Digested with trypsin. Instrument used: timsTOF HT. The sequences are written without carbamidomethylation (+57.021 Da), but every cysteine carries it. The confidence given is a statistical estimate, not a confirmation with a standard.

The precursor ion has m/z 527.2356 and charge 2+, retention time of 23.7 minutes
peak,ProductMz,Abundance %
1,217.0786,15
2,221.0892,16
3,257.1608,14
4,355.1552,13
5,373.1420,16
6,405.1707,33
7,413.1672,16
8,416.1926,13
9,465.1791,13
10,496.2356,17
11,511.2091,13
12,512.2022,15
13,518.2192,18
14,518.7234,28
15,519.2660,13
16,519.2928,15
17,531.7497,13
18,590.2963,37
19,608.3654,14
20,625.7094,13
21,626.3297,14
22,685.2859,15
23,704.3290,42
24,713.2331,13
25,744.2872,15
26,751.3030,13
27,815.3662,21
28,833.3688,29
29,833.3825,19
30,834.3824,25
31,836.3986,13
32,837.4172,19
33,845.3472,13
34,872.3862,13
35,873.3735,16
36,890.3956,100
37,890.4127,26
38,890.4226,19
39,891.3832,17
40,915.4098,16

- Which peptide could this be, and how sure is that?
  {"YGENWEQK": "95%"}

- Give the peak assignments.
  890.3956 [y7], 704.3290 [y5], 590.2963 [y4], 518.7234 [precursor-NH3^2], 815.3662 [y6-H2O], 833.3825 [y6], 518.2192 [precursor-H2O^2], 873.3735 [y7-NH3], 221.0892 [b2], 257.1608 [y2-H2O], 872.3862 [y7-H2O]

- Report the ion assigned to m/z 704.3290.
  The ion at m/z 704.3290 is y5, corresponding to the last 5 residues (NWEQK), charge 1+.

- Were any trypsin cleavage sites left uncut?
  The peptide contains none.

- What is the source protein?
  Bifunctional purine biosynthesis protein PurH (NEF87_001437, A0ABY6HNS5), residues 230 to 237.

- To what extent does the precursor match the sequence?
  m/z calculated: 527.2354. Resulting error: +0.3 ppm.